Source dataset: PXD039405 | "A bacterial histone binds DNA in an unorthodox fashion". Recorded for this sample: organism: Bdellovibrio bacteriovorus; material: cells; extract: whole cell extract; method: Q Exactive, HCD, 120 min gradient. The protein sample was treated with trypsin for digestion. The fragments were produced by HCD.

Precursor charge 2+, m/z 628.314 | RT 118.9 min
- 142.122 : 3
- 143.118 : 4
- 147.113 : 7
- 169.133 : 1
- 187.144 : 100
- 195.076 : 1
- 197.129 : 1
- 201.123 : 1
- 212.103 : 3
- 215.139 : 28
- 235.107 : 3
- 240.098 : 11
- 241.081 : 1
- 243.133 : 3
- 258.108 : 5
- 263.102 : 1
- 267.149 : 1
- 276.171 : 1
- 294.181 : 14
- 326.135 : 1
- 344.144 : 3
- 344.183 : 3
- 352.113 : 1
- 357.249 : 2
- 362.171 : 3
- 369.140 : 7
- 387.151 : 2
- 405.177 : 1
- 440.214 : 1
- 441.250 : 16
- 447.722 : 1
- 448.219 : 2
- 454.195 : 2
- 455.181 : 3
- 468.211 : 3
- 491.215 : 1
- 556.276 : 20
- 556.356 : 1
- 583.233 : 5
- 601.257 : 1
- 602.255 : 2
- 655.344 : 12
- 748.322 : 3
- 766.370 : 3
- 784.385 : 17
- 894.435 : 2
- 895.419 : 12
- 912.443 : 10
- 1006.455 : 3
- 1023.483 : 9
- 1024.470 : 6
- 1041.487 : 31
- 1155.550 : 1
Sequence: TLEQEVDFFK, 0.99
PTMs: none; Elemental formula: C58H86N12O19; Share of listed intensity explained: 87%; Neutral mass: 1254.613 Da
Fragment matches:
147.113  y1
187.144  a2
197.129  b2-H2O
215.139  b2
235.107  internal DF-CO
240.098  internal EQ-H2O
243.133  internal LE
258.108  internal EQ
263.102  internal DF
276.171  y2-H2O
294.181  y2
326.135  internal EVD-H2O
344.144  internal EVD
344.183  b3
362.171  internal VDF
369.140  internal EQE-H2O
387.151  internal EQE
441.250  y3
447.722  y7-H2O++
491.215  internal EVDF
556.276  y4
655.344  y5
766.370  y6-H2O
784.385  y6
894.435  y7-H2O
895.419  y7-NH3
912.443  y7
1023.483  y8-H2O
1024.470  y8-NH3
1041.487  y8